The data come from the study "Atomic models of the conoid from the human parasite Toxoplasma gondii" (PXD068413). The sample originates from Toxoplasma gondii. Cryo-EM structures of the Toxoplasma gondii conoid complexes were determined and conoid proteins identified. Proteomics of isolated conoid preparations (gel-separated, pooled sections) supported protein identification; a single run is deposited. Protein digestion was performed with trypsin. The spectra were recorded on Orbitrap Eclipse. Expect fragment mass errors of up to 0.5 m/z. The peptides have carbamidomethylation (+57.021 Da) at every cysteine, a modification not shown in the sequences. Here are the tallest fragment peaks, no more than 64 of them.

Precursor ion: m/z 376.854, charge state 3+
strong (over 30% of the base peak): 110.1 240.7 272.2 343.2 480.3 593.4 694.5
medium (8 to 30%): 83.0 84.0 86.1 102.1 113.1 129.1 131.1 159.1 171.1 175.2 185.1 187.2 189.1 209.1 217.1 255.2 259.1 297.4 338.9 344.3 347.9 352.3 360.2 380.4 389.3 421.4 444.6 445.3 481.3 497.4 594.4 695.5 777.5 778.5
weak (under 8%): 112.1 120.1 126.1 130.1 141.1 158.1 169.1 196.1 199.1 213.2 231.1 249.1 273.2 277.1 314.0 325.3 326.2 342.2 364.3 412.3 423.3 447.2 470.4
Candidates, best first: {"ASEM(ox)TIHAPR": "99%"}
Modified residues: oxidation on M4
Chemical formula: C46H77N15O16S
Theoretical neutral mass: 1127.5393 Da
Species: Toxoplasma gondii
Interpreted peaks: 86.1 = imm L/I; 110.1 = imm H; 131.1 = a2+; 141.1 = b2-H2O+; 158.1 = y1-NH3+; 159.1 = b2+; 175.2 = y1+; 240.7 = y4++; 255.2 = y2-NH3+; 272.2 = y2+; 297.4 = y5++; 338.9 = y6-H2O++; 343.2 = y3+; 347.9 = y6++; 412.3 = y7-H2O++; 421.4 = y7++; 480.3 = y4+; 481.3 = y4+ isotope; 593.4 = y5+; 594.4 = y5+ isotope; 694.5 = y6+; 695.5 = y6+ isotope